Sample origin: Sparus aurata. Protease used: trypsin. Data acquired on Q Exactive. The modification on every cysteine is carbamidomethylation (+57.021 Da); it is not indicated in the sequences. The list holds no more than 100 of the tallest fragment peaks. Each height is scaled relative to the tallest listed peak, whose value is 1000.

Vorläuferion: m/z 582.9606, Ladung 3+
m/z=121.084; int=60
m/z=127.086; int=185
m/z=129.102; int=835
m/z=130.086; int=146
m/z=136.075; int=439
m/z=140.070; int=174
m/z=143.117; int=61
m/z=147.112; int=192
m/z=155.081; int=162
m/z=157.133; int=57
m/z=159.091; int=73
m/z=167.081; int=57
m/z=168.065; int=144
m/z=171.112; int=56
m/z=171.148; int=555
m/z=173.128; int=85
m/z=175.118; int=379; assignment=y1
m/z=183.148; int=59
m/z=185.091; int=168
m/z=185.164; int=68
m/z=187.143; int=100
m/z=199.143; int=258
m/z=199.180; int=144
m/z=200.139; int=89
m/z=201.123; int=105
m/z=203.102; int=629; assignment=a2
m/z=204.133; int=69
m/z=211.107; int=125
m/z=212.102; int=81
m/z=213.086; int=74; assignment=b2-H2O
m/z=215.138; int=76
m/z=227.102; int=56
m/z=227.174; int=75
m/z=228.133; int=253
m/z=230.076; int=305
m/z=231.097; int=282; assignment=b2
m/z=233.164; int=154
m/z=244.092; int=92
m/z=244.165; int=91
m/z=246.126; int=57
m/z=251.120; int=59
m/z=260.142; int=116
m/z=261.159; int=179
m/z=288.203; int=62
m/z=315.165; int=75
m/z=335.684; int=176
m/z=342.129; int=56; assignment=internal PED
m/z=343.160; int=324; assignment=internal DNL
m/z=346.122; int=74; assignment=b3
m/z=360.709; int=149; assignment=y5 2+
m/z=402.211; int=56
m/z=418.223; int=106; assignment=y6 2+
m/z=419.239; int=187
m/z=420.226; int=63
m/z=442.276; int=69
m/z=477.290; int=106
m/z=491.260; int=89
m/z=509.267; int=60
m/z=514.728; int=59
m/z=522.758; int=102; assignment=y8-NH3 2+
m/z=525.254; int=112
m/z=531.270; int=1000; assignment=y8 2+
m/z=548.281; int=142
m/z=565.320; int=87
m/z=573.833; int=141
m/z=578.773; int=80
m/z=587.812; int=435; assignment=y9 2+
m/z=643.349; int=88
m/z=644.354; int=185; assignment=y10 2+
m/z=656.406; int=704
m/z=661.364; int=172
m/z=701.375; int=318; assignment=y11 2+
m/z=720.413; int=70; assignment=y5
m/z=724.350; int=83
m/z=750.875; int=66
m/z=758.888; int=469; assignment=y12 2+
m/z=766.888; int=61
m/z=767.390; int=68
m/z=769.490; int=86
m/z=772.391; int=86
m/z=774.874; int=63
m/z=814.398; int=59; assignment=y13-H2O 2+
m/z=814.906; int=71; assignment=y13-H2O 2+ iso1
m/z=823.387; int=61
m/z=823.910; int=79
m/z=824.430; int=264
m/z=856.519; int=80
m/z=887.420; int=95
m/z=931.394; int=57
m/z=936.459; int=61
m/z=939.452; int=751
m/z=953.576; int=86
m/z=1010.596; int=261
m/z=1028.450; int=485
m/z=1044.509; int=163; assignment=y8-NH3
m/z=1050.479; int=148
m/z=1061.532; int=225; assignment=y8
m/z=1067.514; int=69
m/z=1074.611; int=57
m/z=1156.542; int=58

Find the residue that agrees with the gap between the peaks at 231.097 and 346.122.
Observed difference: 115.025. Matching residue: aspartate (D). Residue mass: 115.027.

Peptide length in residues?
A total of 14 residues.

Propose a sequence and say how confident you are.
TEDNLIPEDEFLRR (prob. 99%)

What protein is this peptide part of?
Splicing factor 3A subunit 1 (SF3A1, A0A671UT06), residues 677 to 690.

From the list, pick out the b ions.
b2 and b3.

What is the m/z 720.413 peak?
m/z 720.413, ion y5, the last 5 residues (EFLRR), charge 1+.